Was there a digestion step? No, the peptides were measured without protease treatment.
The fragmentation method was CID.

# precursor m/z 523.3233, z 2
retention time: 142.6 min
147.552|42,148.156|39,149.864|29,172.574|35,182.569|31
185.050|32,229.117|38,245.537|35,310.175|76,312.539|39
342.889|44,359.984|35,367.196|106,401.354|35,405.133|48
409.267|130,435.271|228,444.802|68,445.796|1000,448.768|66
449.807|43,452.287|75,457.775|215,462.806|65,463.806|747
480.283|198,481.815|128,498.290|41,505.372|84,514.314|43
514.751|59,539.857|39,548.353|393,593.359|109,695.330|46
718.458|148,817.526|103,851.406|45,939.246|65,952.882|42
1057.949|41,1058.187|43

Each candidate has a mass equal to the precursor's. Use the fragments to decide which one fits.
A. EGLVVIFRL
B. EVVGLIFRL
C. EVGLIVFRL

Option: B; peptide: EVVGLIFRL.

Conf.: high, 99%
Fragment annotation: b2 at 229.117 | b3-H2O at 310.175 | b4-H2O at 367.196 | y7++ at 409.267 | y3 at 435.271 | b8-H2O++ at 448.768 | b8++ at 457.775 | b5-H2O at 480.283 | b5 at 498.290 | p-H2O++ at 514.314 | y4 at 548.353 | b6-H2O at 593.359 | y6 at 718.458 | y7 at 817.526